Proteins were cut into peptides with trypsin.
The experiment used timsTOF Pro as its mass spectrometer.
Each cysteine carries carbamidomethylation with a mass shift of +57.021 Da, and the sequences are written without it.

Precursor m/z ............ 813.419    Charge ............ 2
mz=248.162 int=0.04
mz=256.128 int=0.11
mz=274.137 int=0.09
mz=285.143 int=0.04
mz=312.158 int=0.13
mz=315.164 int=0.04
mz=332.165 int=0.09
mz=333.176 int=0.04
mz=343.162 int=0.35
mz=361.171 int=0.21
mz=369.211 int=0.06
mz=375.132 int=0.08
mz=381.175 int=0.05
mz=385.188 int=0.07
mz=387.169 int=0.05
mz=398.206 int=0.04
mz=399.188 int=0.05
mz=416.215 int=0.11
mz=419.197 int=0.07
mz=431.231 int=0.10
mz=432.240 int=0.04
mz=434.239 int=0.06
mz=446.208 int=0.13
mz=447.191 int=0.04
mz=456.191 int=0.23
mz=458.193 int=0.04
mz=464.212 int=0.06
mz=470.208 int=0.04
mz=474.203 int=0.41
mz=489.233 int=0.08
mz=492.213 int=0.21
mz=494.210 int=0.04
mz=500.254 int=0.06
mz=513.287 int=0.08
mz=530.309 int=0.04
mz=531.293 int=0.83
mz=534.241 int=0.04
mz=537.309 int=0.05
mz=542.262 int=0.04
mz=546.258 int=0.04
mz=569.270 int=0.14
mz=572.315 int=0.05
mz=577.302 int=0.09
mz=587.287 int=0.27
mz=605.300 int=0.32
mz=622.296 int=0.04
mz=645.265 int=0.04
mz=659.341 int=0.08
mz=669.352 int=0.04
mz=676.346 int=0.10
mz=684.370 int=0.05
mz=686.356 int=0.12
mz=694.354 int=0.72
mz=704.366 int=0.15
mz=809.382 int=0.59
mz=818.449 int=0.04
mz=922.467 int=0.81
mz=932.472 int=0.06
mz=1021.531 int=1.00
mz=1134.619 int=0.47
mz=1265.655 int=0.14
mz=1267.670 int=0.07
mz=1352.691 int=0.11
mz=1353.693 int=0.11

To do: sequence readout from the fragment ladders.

The 2+ precursor ion, m/z 813.419, has neutral mass 1624.823 Da.

Starting from water plus a proton (19.018), the y series reads from the C-terminus:
y2 248.162: +229.144 = a gap that could be K + T
y3 434.239: +186.077 = W
y4 531.293: +97.054 = P
y5 694.354: +163.061 = Y
y6 809.382: +115.028 = D
y7 922.467: +113.085 = L/I
y8 1021.531: +99.064 = V
y9 1134.619: +113.088 = L/I
y10 1265.655: +131.036 = M
y11 1352.691: +87.036 = S
Subtracting the last y ion from MH+: 273.14 = an unread stretch

Starting from a proton (1.007), the b series reads from the N-terminus:
b? 274.137: +273.130 = a gap that could be C(+57.02) + L/I, or S + W
b? 361.171: +87.034 = S
b? 492.213: +131.042 = M
b? 605.300: +113.087 = L/I
b? 704.366: +99.066 = V
b? 932.472: +228.106 = a gap that could be D + L/I, or E + V, or M + P

That gives {273.130}SMLVLDYPW{229.144}; these steps do not settle the rest. Each L may be isoleucine.

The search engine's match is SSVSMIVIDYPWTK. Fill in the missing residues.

273.130: SSV, 273.132 by calculation
229.144: TK, 229.143 by calculation
Whole peptide: calculated 1624.817 Da, measured 1624.823.

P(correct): 99%
Interpreted peaks:
248.162  y2
256.128  b3-18
274.137  b3
332.165  internal SMI
333.176  a4
343.162  b4-18
361.171  b4
385.188  internal PWT
431.231  internal VSMI
434.239  y3
474.203  b5-18
489.233  internal IDYP
492.213  b5
513.287  y4-18
531.293  y4
577.302  a6
587.287  b6-18
605.300  b6
676.346  y5-18
686.356  b7-18
694.354  y5
704.366  b7
809.382  y6
922.467  y7
932.472  b9
1021.531  y8
1134.619  y9
1265.655  y10
1352.691  y11
1353.693  y11+i